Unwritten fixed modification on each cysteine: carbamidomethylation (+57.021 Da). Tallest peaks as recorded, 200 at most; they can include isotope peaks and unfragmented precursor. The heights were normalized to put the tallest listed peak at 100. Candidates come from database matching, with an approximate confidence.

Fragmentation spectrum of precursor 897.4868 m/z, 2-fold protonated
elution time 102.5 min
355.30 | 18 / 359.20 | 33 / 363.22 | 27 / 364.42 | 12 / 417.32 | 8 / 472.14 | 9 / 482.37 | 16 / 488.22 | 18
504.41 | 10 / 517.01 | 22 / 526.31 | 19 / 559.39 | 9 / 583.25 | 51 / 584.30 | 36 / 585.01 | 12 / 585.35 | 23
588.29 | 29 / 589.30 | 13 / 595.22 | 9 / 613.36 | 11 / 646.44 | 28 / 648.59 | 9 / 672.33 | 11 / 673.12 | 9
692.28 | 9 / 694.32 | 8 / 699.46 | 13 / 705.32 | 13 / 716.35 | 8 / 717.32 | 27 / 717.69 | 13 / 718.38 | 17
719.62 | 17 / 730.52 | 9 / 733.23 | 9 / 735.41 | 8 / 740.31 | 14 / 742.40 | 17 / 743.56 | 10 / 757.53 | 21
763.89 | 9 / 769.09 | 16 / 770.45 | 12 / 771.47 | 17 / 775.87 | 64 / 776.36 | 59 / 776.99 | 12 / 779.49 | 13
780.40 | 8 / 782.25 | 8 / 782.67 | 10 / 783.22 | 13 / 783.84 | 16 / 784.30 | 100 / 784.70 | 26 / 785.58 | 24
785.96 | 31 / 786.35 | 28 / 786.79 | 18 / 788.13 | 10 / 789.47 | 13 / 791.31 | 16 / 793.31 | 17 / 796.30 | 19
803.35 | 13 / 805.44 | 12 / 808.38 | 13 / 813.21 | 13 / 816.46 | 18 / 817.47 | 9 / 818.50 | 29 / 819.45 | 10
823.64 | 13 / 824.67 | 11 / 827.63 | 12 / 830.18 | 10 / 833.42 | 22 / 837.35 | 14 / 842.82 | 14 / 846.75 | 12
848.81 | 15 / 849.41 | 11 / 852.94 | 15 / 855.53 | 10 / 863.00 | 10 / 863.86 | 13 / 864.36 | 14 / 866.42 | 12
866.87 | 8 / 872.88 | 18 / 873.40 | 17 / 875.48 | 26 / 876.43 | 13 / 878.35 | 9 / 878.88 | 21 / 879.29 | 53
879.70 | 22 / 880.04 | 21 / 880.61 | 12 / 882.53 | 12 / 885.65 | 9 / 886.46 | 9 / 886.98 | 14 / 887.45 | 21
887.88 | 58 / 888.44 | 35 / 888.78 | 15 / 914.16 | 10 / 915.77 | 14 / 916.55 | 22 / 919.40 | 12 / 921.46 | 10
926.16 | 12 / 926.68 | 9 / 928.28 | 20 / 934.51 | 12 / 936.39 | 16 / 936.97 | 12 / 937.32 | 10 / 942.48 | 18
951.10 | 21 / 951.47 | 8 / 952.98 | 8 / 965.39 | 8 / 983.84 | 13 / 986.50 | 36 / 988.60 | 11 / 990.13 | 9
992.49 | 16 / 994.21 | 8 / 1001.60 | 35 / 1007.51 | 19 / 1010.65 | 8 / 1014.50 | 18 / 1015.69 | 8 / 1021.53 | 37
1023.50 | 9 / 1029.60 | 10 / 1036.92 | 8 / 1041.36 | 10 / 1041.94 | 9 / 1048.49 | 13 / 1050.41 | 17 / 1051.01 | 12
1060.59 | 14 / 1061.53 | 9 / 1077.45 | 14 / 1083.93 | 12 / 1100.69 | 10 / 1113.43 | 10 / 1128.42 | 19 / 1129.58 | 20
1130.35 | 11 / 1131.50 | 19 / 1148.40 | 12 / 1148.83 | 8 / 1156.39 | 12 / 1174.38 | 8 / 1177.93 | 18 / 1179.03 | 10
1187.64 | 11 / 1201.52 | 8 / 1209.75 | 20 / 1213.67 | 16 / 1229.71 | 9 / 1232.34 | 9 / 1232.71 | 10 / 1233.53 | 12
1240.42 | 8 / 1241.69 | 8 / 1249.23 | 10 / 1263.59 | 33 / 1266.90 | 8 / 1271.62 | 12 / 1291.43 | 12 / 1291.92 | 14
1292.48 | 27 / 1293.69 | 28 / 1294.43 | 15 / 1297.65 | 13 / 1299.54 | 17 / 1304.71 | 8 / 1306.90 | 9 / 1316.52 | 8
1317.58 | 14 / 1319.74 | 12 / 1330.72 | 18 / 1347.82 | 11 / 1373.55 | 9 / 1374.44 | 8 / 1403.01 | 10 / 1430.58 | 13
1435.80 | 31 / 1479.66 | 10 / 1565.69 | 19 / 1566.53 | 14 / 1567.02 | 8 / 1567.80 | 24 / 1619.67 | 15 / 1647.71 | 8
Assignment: LLPEQIVNGLASAEPSR - 0.99
Precursor mass error: -5.2 ppm; Bonds covered: 10 of 16; Organism: Prymnesium parvum
Peaks accounted for: y15²⁺ 784.30, b7-NH3 776.36, y10 1001.60, precursor-H2O²⁺ 888.44, y3 359.20, b14 1435.80, y6 646.44, y7 717.32, y15 1567.80, y9 887.45, y4 488.22, y12 1213.67, y11 1100.69, y5 559.39, b13 1306.90, b11 1148.83, b6 694.32

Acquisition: Sample source (organism): Prymnesium parvum. The protease here was trypsin. Measured on Orbitrap Fusion (CID). MS2 resolution: low (0.5 m/z tolerance).